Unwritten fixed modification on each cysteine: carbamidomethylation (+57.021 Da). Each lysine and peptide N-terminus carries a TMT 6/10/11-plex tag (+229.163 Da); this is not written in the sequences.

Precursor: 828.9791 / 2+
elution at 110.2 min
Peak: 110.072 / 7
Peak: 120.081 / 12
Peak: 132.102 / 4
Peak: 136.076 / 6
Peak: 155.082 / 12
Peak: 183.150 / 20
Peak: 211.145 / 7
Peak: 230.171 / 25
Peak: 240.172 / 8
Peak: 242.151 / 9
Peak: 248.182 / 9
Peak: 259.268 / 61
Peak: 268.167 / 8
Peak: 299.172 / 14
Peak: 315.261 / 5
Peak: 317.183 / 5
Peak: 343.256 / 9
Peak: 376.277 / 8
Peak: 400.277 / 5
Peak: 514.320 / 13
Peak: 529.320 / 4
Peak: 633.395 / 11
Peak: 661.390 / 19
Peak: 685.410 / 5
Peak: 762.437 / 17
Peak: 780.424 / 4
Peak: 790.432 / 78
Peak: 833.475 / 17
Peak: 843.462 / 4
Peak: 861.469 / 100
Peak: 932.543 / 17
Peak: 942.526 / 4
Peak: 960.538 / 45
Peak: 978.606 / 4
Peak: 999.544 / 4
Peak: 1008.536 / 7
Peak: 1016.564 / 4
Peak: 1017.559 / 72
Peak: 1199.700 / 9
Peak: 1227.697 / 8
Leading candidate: LGNFEAVGPILQGL, probability 99%
Mods: only the fixed ones
Chemical formula: C74[13C]4H126N17[15N]O21
Mass error: -0.8 ppm
Matched intensity: 81%
From protein: Phosphate acetyltransferase (pta, P39646)
Protein positions: 282-295
Precursor neutral mass: 1655.944 Da
Peak identities: y1 at 132.10; y3 at 317.18; b1 at 343.26; b2 at 400.28; b3 at 514.32; b4 at 661.39; b5 at 790.43; b6 at 861.47; b7 at 960.54; b8 at 1017.56; b10 at 1227.70; y3-H2O at 299.17; b6-H2O at 843.46; b7-H2O at 942.53; b8-H2O at 999.54; a1 at 315.26; a4 at 633.40; a5 at 762.44; a6 at 833.48; a7 at 932.54; a10 at 1199.70; int GP at 155.08; int PI-CO at 183.15; int PI at 211.15; int LQ at 242.15; int GPI at 268.17; F immonium at 120.08; tag ion at 230.17

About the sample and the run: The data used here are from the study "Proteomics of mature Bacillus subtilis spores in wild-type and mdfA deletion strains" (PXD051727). The sample analysed here came from Bacillus subtilis PY79. Experimental condition: strain: PY79; material: mature spores; extract: high pH reversed-phase peptide fraction; fraction: 6. Proteolysis was carried out with trypsin. The mass spectrometer used for acquisition was Orbitrap Fusion.